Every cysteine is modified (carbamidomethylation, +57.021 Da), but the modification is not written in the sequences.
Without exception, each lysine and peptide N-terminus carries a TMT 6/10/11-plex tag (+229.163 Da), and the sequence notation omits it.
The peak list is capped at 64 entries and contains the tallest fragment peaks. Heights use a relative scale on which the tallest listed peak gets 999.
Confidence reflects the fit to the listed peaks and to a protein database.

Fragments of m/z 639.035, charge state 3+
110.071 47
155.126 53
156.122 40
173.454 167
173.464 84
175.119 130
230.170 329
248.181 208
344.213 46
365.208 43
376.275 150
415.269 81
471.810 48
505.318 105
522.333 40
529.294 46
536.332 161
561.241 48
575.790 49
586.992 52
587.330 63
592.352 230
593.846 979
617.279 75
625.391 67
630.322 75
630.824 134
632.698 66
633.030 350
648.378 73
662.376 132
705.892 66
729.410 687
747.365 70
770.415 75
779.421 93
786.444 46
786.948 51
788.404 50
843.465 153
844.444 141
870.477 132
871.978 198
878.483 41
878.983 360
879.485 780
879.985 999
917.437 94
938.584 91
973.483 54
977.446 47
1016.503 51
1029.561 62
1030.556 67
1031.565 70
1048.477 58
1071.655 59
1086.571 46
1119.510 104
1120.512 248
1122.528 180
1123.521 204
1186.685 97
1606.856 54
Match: NQKLEDHSEK
Confidence: very high
Alternatives: none
Modified residues: only the fixed ones
Molecular formula: C74[13C]12H142N19[15N]3O26
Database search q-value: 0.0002
Protein match: Ecto-ADP-ribosyltransferase 3 (ART3, Q13508)
Position in protein: 286-295
Precursor neutral mass: 1914.083 Da
Stretches of unproven order: Q2-K3
Marked peaks: immonium H at 110.07; whole tag at 230.17; b(1) at 344.21; y(4)++ at 365.21; y(1) at 376.28; b(3)++ at 415.27; b(4)++ at 471.81; y(2) at 505.32; b(5)++ at 536.33; y(3) at 592.35; b(6)++ at 593.85; p-H2O+++ at 633.03; b(7)++ at 662.38; b(8)++ at 705.89; y(4) at 729.41; b(9)++ at 770.42; y(9)++ at 786.44; y(9)++ iso1 at 786.95; y(5) at 844.44; y(6) at 973.48; b(5) at 1071.66; y(7) at 1086.57; b(6) at 1186.69

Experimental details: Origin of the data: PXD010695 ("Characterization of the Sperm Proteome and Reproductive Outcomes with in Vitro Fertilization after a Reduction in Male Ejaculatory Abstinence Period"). The sample was obtained from Homo sapiens. Recorded for this sample: material: sperm from semen; clinical group: normal. Cleavage enzyme: trypsin. Acquisition: HCD on Orbitrap Fusion.